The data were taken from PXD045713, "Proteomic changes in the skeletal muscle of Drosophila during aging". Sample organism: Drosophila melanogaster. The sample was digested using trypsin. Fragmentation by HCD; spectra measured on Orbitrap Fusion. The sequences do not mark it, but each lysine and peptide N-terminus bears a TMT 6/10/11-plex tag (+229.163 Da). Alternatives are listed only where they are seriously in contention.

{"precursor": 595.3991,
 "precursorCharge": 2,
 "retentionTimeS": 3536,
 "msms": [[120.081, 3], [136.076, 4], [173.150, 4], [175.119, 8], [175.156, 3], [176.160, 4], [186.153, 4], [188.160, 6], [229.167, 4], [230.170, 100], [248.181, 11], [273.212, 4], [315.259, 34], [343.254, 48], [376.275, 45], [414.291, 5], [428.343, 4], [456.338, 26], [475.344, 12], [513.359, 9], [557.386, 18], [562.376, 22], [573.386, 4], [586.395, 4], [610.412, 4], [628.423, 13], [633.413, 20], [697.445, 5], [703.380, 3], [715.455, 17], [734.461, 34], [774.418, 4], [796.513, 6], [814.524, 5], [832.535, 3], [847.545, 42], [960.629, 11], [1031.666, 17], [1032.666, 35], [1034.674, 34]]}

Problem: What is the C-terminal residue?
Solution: K = lysine.

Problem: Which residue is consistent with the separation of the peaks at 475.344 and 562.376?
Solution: gap=87.032; residue=serine (S); residue mass=87.032

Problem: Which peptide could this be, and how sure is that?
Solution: ILTASVK
Confidence: 0.99

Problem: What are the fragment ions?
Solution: y1 (376.275), y2 (475.344), y3 (562.376), y4 (633.413), y5 (734.461), y6 (847.545), b1 (343.254), b2 (456.338), b3 (557.386), b4 (628.423), b5 (715.455), b6 (814.524), b4-H2O (610.412), b5-H2O (697.445), b6-H2O (796.513), a1 (315.259), a2 (428.343), p-H2O++ (586.395), intact tag (230.170)

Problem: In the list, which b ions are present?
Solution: b1, b2, b3, b4, b5 and b6.

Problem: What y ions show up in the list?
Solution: y1, y2, y3, y4, y5 and y6.

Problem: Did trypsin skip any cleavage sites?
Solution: It has none.